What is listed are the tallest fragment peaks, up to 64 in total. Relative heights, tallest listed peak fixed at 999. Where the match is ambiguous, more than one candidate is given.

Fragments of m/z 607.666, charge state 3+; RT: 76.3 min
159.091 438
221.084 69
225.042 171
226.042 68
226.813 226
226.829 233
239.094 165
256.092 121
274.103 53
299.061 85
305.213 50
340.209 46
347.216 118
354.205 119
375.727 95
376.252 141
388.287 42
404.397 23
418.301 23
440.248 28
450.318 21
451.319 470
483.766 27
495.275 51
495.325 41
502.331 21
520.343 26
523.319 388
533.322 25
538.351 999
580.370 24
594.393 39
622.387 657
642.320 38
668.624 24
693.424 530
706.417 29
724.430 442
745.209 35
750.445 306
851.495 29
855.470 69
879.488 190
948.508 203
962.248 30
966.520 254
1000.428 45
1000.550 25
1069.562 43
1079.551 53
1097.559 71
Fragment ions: imm. W at 159.091 | int(GES-H2O) at 256.092 | int(GES) at 274.103 | intact tag at 305.213 | y3-NH3^2 at 354.205 | b1 at 376.252 | y1 at 451.319 | a2 at 495.325 | y2-H2O at 520.343 | b2 at 523.319 | y2 at 538.351 | a3 at 594.393 | b3 at 622.387 | b4 at 693.424 | y3-H2O at 706.417 | y3 at 724.430 | b5 at 750.445 | a6 at 851.495 | y4 at 855.470 | b6 at 879.488 | b7-H2O at 948.508 | b7 at 966.520 | a8 at 1069.562 | b8-H2O at 1079.551 | b8 at 1097.559
ID: [TMTpro]-AFVAGESMWSK[TMTpro]
Match confidence: 99%
Next best: nothing close
Formula: C71[13C]14H131N15[15N]4O22S | Matched intensity: 77% | Bonds covered: 10 of 10 | Observed mass: 1819.976 Da | Residues the ladder does not order: none

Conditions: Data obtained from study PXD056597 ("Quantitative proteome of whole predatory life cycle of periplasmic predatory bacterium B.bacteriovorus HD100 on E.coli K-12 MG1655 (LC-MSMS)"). The sample material stems from Bdellovibrio bacteriovorus HD100. Experimental condition: strain: HD100 and K-12 MG1655; material: cell pellet; genotype: wild type; medium: Ca/HEPES buffer. Protease for the digest: trypsin. Measured on Orbitrap Fusion Lumos.